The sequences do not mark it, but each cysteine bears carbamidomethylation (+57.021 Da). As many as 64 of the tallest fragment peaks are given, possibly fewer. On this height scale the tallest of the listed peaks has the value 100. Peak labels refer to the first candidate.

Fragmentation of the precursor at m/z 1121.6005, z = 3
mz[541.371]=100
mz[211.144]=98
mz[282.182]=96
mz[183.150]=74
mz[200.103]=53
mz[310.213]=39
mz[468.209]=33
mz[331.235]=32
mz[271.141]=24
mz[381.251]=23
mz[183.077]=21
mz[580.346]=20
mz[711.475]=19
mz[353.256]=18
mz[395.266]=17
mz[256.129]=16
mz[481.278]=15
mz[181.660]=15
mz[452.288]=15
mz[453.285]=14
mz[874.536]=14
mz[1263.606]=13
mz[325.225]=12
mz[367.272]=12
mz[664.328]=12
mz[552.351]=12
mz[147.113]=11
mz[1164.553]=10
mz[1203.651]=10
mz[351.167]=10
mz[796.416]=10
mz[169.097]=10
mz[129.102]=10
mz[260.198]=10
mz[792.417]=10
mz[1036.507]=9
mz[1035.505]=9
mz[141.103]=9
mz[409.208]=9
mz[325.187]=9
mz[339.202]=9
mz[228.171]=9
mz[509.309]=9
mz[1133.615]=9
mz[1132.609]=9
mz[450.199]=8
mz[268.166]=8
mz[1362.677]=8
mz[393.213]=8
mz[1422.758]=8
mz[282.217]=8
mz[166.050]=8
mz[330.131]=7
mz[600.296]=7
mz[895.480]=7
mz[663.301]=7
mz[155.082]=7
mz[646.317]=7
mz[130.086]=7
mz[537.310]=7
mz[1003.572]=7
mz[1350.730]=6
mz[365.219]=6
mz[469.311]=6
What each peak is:
* 129.102 = y1-H2O
* 130.086 = y1-NH3
* 147.113 = y1
* 183.077 = b2-NH3
* 200.103 = b2
* 256.129 = int(PGT)
* 260.198 = y2
* 268.166 = int(GLP)
* 271.141 = b3
* 282.182 = int(APL)
* 310.213 = int(PLV)
* 325.225 = int(PVK)
* 330.131 = int(AEE)
* 331.235 = y3
* 351.167 = b4-NH3
* 381.251 = int(APLV)
* 395.266 = int(LPIA)
* 409.208 = int(PDPV)
* 453.285 = a5
* 468.209 = int(PGTPD)
* 481.278 = b5
* 541.371 = y5
* 552.351 = a6
* 580.346 = b6
* 711.475 = y7
* 874.536 = y8
* 1350.730 = y12
Top candidate: AQAPLVPGTPDPVKGADEVVAFAEEYGLPIAIK
ID confidence: good
Elemental formula: C155H244N36O47 | Calculated monoisotopic mass: 3361.7810 Da | Explained intensity: 56% | Organism: Mycobacterium tuberculosis | Observed mass: 3361.780 Da

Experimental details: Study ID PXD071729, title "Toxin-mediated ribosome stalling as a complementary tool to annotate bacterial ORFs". Taxon: Mycobacterium tuberculosis H37Rv. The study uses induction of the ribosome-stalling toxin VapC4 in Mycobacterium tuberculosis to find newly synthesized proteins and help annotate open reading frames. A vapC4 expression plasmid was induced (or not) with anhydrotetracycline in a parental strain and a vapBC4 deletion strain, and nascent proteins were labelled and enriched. The protein sample was treated with trypsin for digestion. The instrument in this experiment was Orbitrap Eclipse.